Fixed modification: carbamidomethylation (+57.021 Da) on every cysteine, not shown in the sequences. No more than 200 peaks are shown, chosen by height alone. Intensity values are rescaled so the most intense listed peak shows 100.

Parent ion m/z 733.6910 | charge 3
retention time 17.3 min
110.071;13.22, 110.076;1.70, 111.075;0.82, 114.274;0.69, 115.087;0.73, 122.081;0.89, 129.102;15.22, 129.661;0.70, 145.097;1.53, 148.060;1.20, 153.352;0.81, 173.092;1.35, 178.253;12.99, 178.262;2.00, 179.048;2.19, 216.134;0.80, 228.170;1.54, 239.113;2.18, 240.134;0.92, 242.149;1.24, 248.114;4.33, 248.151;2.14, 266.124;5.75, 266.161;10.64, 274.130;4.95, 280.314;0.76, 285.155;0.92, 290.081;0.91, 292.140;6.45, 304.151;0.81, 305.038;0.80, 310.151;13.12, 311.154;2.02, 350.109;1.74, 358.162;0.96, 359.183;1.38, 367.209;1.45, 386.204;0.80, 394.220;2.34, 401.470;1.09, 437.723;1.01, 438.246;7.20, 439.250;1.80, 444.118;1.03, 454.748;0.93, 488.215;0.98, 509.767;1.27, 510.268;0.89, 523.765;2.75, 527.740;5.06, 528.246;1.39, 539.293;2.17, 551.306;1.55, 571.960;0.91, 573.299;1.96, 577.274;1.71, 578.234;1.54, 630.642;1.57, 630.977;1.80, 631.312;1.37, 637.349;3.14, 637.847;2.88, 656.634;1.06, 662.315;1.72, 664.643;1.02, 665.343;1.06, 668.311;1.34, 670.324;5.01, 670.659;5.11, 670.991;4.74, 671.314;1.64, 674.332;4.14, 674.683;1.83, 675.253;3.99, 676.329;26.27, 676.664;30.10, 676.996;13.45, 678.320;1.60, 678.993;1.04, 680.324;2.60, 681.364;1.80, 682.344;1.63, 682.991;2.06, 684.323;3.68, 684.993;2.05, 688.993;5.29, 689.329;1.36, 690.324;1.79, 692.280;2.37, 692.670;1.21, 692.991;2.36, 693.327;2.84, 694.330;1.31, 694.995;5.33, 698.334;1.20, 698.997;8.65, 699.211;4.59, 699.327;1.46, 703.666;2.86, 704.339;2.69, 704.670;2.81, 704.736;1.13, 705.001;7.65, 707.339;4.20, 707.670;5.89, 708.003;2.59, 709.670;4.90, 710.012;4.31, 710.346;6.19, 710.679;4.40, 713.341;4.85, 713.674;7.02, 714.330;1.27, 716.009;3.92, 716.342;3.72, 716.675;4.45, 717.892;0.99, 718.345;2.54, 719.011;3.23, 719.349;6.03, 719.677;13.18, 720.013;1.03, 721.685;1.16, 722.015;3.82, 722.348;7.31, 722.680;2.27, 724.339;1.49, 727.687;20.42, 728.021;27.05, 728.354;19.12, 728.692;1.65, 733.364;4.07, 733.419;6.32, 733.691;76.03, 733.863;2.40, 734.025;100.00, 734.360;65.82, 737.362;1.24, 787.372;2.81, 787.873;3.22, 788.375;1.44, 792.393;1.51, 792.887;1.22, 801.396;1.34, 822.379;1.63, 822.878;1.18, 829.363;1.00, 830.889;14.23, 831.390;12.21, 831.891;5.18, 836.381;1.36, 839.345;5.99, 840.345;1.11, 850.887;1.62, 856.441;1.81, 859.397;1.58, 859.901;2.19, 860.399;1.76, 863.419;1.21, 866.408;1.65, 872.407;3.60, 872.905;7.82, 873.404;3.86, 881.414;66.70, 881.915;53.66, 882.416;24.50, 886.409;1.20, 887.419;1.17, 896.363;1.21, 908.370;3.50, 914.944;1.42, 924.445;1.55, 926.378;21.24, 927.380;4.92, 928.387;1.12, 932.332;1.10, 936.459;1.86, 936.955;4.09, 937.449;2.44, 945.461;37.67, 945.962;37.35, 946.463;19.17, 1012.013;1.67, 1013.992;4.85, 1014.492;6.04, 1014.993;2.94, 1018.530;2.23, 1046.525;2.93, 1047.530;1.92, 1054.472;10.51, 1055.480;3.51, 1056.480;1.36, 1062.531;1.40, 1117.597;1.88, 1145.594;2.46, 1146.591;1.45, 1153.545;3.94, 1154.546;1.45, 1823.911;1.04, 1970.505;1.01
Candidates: unknown
Neutral mass: 2198.051 Da

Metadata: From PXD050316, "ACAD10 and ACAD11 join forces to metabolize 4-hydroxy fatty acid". Source species: Homo sapiens. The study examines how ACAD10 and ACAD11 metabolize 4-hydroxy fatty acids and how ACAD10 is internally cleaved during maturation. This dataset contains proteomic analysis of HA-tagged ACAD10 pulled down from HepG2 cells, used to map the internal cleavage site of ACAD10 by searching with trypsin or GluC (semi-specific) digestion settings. Recorded for this sample: material: cell lysate affinity pull-down; extract: anti-HA pull-down. The proteins were cleaved with Glu-C. Tandem mass spectra were obtained on Orbitrap Fusion Lumos by means of HCD fragmentation.